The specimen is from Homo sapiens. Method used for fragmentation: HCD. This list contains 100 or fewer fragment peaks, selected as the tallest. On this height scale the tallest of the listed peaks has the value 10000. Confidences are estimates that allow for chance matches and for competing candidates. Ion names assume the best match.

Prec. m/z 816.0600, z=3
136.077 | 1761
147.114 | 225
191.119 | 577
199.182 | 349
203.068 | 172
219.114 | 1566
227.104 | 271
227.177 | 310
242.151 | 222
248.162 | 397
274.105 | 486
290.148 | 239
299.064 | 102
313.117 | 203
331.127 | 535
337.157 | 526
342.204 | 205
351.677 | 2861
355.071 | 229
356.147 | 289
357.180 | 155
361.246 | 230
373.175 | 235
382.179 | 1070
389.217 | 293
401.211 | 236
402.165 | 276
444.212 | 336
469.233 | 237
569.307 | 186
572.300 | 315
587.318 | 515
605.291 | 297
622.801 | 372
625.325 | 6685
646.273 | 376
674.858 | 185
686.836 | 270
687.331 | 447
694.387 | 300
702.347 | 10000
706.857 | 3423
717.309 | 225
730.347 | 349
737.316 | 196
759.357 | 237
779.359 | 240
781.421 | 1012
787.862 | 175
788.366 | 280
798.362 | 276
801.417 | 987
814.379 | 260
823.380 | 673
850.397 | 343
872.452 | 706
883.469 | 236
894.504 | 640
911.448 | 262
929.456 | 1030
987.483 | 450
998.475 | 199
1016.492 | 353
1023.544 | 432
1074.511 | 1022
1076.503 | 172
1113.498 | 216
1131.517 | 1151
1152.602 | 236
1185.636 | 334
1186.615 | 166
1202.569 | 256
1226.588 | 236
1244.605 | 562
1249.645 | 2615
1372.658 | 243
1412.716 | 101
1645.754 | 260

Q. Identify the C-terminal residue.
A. The residue is aspartate (D).

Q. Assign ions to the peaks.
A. y2 290.148 | y3 389.217 | y5 605.291 | y6 702.347 | y6^2 351.677 | y7 801.417 | y7^2 401.211 | y8 872.452 | y9 987.483 | y10 1074.511 | y11 1202.569 | y14^2 759.357 | b2 227.177 | b3 342.204 | b5 572.300 | b6 687.331 | b8 929.456 | b9 1016.492 | b10 1131.517 | b11 1244.605 | b12 1372.658 | b15 1645.754 | b7-H2O 798.362 | b8-H2O 911.448 | b9-H2O 998.475 | b10-H2O 1113.498 | b11-H2O 1226.588 | a2 199.182 | int. SD 203.068 | int. IQ 242.151 | int. SDA 274.105 | int. QSD-H2O 313.117 | int. QSD 331.127 | int. DIQ 357.180 | int. SDAV 373.175 | int. QSDA 402.165 | int. SDIQ 444.212 | int. PSEVR 569.307

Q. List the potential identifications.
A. LLDTEDELSDIQSDAVPSEVRD [secure]

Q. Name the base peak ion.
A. The signal at m/z 702.347 is annotated y6: the last 6 residues (PSEVRD), charge 1+.

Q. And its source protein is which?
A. Dual specificity calcium/calmodulin-dependent 3',5'-cyclic nucleotide phosphodiesterase 1C (PDE1C, Q14123), residues 83 to 104.

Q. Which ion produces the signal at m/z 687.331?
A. m/z 687.331 corresponds to b6, i.e. the first 6 residues (LLDTED), charge 1+.

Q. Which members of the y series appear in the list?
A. y2, y3, y5, y6, y7, y8, y9, y10, y11 and y14.